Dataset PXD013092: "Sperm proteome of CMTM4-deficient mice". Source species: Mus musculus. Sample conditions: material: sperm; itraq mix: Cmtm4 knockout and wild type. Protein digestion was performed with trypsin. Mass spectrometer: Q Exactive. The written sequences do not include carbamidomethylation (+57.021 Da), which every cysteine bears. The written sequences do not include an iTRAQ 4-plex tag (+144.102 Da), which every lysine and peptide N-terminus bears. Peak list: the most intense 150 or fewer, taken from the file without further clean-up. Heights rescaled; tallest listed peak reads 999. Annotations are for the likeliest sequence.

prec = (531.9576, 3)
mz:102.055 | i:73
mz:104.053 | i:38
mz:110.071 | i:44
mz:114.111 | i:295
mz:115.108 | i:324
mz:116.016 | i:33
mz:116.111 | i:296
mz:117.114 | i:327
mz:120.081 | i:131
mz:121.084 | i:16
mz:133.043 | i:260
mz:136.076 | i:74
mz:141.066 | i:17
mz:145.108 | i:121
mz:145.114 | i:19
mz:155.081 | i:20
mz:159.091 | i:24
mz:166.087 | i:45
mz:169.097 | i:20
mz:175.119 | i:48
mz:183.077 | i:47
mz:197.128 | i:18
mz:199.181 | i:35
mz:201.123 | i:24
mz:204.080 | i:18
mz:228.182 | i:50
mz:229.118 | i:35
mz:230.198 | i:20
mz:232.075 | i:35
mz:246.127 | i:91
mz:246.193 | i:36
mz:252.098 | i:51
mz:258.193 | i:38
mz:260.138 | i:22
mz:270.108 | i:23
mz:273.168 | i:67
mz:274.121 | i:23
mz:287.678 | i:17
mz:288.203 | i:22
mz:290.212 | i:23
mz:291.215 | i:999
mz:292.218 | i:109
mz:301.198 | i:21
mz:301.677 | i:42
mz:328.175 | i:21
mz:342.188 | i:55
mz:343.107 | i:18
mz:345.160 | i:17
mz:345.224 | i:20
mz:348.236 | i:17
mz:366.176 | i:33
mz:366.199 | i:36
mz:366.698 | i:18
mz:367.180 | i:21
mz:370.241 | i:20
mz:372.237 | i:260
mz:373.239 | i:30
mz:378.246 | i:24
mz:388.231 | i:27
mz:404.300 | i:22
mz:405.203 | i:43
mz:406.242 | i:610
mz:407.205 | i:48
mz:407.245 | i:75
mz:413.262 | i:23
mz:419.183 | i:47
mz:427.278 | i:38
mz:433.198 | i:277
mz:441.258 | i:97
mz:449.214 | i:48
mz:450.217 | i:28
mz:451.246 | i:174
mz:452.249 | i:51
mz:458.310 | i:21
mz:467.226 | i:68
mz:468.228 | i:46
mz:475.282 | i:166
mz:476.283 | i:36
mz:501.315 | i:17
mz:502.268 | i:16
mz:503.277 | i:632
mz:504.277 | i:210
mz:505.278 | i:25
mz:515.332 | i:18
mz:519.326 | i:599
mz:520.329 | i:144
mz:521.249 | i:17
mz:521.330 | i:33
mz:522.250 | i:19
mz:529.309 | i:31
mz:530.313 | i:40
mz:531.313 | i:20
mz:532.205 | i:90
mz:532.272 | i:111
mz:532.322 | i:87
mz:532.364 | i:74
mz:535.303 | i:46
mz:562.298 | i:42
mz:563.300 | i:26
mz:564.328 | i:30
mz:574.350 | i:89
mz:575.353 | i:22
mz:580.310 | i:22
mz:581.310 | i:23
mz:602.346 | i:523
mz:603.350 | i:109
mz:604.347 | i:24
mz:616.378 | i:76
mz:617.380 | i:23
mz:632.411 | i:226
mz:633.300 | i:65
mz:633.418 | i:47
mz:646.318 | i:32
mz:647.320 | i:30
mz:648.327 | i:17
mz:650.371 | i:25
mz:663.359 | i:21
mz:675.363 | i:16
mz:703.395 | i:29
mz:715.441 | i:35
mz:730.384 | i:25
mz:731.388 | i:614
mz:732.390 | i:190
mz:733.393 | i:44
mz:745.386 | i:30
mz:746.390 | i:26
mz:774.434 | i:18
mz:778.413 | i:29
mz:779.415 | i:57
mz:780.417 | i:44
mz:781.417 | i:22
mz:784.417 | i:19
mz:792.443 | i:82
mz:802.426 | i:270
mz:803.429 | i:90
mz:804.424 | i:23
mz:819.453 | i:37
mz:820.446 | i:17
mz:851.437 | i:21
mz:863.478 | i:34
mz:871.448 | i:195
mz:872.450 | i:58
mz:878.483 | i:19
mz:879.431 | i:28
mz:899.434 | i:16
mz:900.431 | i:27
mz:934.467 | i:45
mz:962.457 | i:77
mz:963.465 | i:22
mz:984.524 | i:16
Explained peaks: 291.215 y1, 406.242 y2, 519.326 y3, 632.411 y4, 792.443 y5, 863.478 y6, 258.193 b1, 372.237 b2, 503.277 b3, 602.346 b4, 731.388 b5, 802.426 b6, 962.457 b7, 388.231 y2-H2O, 501.315 y3-H2O, 774.434 y5-H2O, 784.417 b6-H2O, 230.198 a1, 475.282 a3, 574.350 a4, 703.395 a5, 934.467 a7, 201.123 int(VE-CO), 204.080 int(AC-CO), 229.118 int(VE), 232.075 int(AC), 246.127 int(CL-CO), 274.121 int(CL), 345.160 int(NMV), 102.055 imm E, 104.053 imm M, 133.043 imm C(cam), 145.108 cleaved tag, 114.111 tag reporter, 115.108 tag reporter, 116.111 tag reporter, 117.114 tag reporter, 292.218 y1 iso1, 373.239 b2 iso1, 407.245 y2 iso1, 476.283 a3 iso1, 504.277 b3 iso1, 505.278 b3 iso2, 520.329 y3 iso1, 521.330 y3 iso2, 575.353 a4 iso1, 603.350 b4 iso1, 633.418 y4 iso1, 732.390 b5 iso1, 733.393 b5 iso2, 803.429 b6 iso1, 963.465 b7 iso1
Assignment: LNMVEACLLDK
ID confidence: 99%
Competing matches: none in contention
PTMs: only the fixed ones
Monoisotopic mass: 1592.8510 Da
Mass error: +0.0 ppm
Intensity explained: 68%
Organism: Mus musculus